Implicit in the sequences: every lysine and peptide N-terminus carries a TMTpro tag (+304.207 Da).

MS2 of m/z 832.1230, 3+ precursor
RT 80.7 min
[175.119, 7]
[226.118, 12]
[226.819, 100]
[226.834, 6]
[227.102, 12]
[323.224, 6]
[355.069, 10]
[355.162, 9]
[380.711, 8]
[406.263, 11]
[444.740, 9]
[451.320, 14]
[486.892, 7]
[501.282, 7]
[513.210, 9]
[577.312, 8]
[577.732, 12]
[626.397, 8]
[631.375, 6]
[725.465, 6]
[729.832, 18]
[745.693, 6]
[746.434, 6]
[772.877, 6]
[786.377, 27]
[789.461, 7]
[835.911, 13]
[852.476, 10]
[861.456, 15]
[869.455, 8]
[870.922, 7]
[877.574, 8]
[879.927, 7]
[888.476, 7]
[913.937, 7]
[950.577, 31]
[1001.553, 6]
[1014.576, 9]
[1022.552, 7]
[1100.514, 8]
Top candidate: TPGAEQLIMNLSGGNQQK [fairly high, 90%]
PTMs: only the fixed ones
Molecular formula: C94[13C]14H182N26[15N]4O34S
Mass error: -1.4 ppm
Ions assigned:
406.26  b1
451.32  y1
631.38  b4
888.48  b6
1001.55  b7
1022.55  y7

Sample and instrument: The digestion used trypsin. Which instrument? Orbitrap Fusion Lumos.